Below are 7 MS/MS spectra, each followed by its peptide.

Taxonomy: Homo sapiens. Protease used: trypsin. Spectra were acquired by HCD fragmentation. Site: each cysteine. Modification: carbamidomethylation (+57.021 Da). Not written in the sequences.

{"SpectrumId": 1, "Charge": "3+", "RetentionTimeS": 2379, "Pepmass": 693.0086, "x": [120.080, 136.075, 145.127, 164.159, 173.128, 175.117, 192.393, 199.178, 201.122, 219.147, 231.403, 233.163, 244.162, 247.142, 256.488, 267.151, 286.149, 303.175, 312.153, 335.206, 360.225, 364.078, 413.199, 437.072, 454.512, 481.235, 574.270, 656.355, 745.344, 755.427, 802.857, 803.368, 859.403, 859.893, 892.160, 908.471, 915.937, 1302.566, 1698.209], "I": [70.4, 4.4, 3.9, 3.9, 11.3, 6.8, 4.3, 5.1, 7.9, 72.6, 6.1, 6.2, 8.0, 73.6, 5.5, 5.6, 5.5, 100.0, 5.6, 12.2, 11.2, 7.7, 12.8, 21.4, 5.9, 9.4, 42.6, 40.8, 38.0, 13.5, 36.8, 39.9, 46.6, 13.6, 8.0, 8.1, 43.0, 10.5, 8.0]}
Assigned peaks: 175.117 [y1 +R] | 303.175 [y2 +Q] | 574.270 [y10++] | 745.344 [y13++ +NLD] | 802.857 [y14++ +D] | 859.403 [y15++ +I] | 915.937 [y16++ +L] | 247.142 [b2 +VF] | 360.225 [b3 +L] | 286.149 [y2-NH3] | 219.147 [a2] | 120.080 [F immonium]
Top candidate: VFLIDNLDTSAANREDQR
Assignment confidence: 90%
Formula: C87H141N27O32 | Intensity explained: 65% | Neutral mass: 2076.004 Da | Residues whose order the peaks leave open: V1-F2, N6-D8, T9-D16

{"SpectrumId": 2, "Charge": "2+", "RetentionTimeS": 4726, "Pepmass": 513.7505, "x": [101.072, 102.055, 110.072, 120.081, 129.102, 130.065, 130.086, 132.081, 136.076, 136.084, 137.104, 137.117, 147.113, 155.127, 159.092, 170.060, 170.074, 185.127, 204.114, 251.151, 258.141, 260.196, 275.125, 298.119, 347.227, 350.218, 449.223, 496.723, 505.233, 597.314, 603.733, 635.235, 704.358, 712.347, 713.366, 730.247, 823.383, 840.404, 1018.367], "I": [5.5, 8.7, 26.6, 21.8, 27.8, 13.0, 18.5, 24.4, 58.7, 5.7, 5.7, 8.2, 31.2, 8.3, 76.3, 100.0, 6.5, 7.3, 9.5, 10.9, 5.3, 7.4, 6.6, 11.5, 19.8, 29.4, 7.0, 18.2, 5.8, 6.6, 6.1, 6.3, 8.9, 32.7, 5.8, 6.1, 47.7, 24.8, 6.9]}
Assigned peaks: 147.113 [y1 +K] | 260.196 [y2 +I] | 347.227 [y3 +S] | 597.314 [y5 +SY] | 712.347 [y6 +N[+0.9840]] | 840.404 [y7 +Q] | 129.102 [y1-H2O] | 130.086 [y1-NH3] | 823.383 [y7-NH3] | 298.119 [b2-NH3] | 505.233 [parent-NH3++] | 101.072 [Q immonium] | 136.076 [Y immonium] | 159.092 [W immonium]
Top candidate: WQN[+0.9840]SYSIK
Assignment confidence: 99%
Formula: C47H67N11O15 | Intensity explained: 51% | Neutral mass: 1025.486 Da | Residues whose order the peaks leave open: S4-Y5

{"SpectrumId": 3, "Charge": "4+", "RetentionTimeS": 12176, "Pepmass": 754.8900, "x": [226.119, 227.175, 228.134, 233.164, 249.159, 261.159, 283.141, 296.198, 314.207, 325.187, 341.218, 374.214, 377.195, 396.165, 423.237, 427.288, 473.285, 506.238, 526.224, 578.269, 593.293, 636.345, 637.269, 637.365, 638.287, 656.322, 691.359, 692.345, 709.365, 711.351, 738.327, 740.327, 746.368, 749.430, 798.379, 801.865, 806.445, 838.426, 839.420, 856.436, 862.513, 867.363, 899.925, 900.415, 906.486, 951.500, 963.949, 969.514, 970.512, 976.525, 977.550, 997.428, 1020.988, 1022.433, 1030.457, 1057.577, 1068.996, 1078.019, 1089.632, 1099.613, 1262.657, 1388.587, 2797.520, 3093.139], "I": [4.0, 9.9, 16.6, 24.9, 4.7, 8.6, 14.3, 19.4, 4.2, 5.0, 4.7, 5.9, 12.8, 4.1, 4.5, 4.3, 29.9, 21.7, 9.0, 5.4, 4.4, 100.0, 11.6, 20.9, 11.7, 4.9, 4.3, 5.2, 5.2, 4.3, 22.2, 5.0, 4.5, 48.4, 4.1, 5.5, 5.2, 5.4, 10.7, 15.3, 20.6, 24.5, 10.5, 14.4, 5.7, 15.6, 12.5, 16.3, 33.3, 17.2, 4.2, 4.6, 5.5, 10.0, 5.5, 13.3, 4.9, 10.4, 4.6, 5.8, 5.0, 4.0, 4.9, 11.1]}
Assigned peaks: 374.214 [y3 +QAR] | 473.285 [y4 +V] | 636.345 [y5 +Y] | 749.430 [y6 +L] | 862.513 [y7 +L] | 1089.632 [y9 +LN] | 423.237 [b3 +KFF] | 1030.457 [b8] | 801.865 [b13++] | 899.925 [b15++ +PV] | 963.949 [b16++ +Q] | 1068.996 [b18-NH3++] | 325.187 [internal PVQ] | 341.218 [internal VQL]
Top candidate: KFFYSDQNVDSRDPVQLNLLYVQAR as its M+1 isotope
Assignment confidence: 90%
Formula: C136H207N37O41 | Intensity explained: 34% | Neutral mass: 3015.531 Da (M+1 peak) | Residues whose order the peaks leave open: K1-F3, Y4-N8, V9-D13, P14-V15, L17-N18, Q23-R25

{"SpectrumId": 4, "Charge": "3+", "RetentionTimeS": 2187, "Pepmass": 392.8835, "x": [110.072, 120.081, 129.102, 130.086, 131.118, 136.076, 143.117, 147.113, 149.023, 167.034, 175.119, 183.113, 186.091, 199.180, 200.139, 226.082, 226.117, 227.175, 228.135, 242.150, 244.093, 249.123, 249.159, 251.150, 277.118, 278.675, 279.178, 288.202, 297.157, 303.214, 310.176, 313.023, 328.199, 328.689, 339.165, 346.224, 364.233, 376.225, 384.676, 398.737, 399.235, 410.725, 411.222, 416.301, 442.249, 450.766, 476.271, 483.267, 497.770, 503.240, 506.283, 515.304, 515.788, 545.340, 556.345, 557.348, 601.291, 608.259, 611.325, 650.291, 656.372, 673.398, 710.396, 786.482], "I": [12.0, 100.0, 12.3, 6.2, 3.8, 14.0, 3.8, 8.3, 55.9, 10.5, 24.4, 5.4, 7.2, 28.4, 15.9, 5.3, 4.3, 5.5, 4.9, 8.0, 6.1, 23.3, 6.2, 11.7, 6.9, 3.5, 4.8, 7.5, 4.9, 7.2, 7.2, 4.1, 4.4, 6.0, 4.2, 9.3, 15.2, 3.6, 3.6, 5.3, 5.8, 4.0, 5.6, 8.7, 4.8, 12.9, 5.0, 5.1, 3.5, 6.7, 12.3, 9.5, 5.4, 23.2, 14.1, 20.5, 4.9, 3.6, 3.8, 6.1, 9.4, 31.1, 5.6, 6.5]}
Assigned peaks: 175.119 [y1 +R] | 303.214 [y2 +K] | 416.301 [y3 +L] | 545.340 [y4 +E] | 673.398 [y5 +Q] | 786.482 [y6 +L] | 450.766 [y7++ +N] | 277.118 [b2 +FE] | 200.139 [y3-NH3++] | 656.372 [y5-NH3] | 328.199 [y5-H2O++] | 328.689 [y5-NH3++] | 442.249 [y7-NH3++] | 506.283 [y8-H2O++] | 249.123 [a2] | 226.082 [internal EN-H2O] | 228.135 [internal NL] | 242.150 [internal LQ] | 244.093 [internal EN] | 120.081 [F immonium]
Top candidate: FENLQELKR
Assignment confidence: 99%
Formula: C52H85N15O16 | Intensity explained: 46% | Neutral mass: 1175.629 Da | Residues whose order the peaks leave open: F1-E2

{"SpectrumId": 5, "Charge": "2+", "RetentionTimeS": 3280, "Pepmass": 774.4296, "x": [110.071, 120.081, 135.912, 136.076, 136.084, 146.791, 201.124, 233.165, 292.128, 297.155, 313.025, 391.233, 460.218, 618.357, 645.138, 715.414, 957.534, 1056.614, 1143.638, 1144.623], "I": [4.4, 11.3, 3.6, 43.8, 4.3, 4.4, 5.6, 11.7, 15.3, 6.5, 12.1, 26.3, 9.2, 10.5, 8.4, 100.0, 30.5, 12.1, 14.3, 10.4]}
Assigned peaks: 618.357 [y5] | 715.414 [y6 +P] | 957.534 [y8 +LE] | 1056.614 [y9 +V] | 1143.638 [y10 +S] | 292.128 [b3 +GAY] | 201.124 [internal LS] | 120.081 [F immonium] | 136.076 [Y immonium]
Top candidate: GAYLSVLEPPQFVK
Assignment confidence: 90%
Formula: C74H114N16O20 | Intensity explained: 71% | Neutral mass: 1546.845 Da | Residues whose order the peaks leave open: G1-Y3, L7-E8, P10-K14

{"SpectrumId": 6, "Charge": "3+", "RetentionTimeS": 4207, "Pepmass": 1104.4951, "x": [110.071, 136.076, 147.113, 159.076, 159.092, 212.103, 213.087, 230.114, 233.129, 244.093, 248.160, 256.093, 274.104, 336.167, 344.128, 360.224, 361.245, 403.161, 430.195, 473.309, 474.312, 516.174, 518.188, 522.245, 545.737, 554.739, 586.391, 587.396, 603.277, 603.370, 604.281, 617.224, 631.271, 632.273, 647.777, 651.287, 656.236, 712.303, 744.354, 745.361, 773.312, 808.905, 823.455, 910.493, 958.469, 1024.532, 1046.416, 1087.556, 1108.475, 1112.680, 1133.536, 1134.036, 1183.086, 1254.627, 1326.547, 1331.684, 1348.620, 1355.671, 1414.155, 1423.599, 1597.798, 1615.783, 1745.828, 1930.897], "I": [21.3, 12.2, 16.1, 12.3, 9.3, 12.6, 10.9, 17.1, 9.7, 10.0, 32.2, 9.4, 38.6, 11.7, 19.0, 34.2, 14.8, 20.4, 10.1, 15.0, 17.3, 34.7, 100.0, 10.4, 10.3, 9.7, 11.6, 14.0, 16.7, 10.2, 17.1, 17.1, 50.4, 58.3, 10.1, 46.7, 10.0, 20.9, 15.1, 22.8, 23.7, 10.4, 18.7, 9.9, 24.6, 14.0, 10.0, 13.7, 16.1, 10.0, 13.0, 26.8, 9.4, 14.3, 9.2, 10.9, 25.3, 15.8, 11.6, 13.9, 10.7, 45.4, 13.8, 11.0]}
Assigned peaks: 147.113 [y1 +K] | 248.160 [y2 +T] | 361.245 [y3 +I] | 603.370 [y5 +LE] | 823.455 [y7 +GY] | 910.493 [y8 +S] | 1024.532 [y9 +N] | 1254.627 [y11 +TE] | 1355.671 [y12 +T] | 1615.783 [y14 +PY] | 1930.897 [y16 +WE] | 1133.536 [y19++ +PTH] | 1183.086 [y20++ +V] | 159.076 [b2 +TG] | 274.104 [b3 +D] | 617.224 [b6 +PN[+0.9840]M] | 1046.416 [b11] | 256.093 [b3-H2O] | 656.236 [b7-H2O] | 336.167 [internal PTH] | 344.128 [internal PN[+0.9840]M] | 516.174 [internal PN[+0.9840]MGD] | 522.245 [internal PTHW] | 651.287 [internal PTHWE] | 110.071 [H immonium] | 136.076 [Y immonium] | 159.092 [W immonium] | 1134.036 [y19++ isotope]
Top candidate: TGDPN[+0.9840]MGDSAVPTHWEPYTTENSGYLEITK
Assignment confidence: 99%
Formula: C144H211N35O53S | Intensity explained: 42% | Neutral mass: 3310.463 Da | Residues whose order the peaks leave open: T1-G2, P4-M6, G7-A10, P12-H14, W15-E16, P17-Y18, T20-E21, G24-Y25, L26-E27

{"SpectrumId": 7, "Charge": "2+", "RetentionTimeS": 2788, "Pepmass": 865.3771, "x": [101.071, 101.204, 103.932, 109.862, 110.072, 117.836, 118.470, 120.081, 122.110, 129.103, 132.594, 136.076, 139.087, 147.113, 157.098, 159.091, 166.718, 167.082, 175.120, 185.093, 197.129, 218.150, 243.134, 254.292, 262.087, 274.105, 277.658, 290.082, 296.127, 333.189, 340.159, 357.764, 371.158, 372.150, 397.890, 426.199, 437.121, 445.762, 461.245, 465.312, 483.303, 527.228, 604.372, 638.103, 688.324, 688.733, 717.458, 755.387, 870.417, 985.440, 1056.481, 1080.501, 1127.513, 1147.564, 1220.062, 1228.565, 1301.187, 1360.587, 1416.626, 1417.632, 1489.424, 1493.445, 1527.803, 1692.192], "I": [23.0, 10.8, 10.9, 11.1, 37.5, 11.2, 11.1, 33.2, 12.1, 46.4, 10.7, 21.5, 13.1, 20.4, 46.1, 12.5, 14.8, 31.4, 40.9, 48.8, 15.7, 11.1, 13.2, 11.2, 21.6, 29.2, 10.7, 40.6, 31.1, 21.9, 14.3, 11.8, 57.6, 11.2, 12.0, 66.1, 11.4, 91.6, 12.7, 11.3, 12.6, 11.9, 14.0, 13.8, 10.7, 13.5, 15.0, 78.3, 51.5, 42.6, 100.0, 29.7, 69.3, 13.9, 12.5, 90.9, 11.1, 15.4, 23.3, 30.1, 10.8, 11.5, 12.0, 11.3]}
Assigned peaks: 175.120 [y1 +R] | 333.189 [y3 +GT] | 461.245 [y4 +Q] | 755.387 [y6 +FF] | 870.417 [y7 +D] | 985.440 [y8 +D] | 1056.481 [y9 +A] | 1127.513 [y10 +A] | 1228.565 [y11 +T] | 1416.626 [y13 +GM] | 185.093 [b2 +PS] | 371.158 [b4 +Q[+0.9840]G] | 167.082 [b2-H2O] | 296.127 [b3-H2O] | 157.098 [a2] | 274.105 [internal SQ[+0.9840]G] | 101.071 [Q immonium] | 120.081 [F immonium] | 1417.632 [y13 isotope]
Top candidate: PSQ[+0.9840]GMTAADDFFQGTR
Assignment confidence: 99%
Formula: C73H108N20O27S | Intensity explained: 51% | Neutral mass: 1728.740 Da | Residues whose order the peaks leave open: P1-S2, G14-T15